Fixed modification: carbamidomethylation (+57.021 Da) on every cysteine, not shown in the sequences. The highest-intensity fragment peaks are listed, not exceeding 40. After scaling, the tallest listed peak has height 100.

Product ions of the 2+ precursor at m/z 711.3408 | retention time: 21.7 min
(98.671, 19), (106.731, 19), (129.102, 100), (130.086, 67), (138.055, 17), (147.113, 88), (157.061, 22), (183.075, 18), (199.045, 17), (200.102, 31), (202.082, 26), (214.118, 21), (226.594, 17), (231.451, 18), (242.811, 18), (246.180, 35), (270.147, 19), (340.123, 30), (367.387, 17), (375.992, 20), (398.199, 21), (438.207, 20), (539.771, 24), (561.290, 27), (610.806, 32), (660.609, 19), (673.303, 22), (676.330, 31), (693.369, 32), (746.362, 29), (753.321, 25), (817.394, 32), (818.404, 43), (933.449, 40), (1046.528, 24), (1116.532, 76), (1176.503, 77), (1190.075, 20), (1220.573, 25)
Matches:
1. SNSSLDKEGEEVK - very high, 99%
Modifications: none
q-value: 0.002
Order not fixed by the main ion series: S1-N2, D6-E8, G9-E11
Fragment annotation:
y1-H2O: 129.102
y1-NH3: 130.086
y1: 147.113
b2: 202.082
y2: 246.180
y5: 561.290
y11^2: 610.806
y6-NH3: 673.303
y8: 933.449
y9: 1046.528
y10-NH3: 1116.532
b11: 1176.503

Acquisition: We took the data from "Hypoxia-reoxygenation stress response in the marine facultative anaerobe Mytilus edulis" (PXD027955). Sample source (organism): Mytilus edulis. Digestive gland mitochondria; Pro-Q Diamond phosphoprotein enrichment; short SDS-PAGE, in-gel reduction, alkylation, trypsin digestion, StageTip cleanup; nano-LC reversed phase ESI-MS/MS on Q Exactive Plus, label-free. Sample details: material: digestive gland mitochondria; extract: phosphoprotein enrichment; treatment: normoxic control. Enzymatic digestion was performed using trypsin.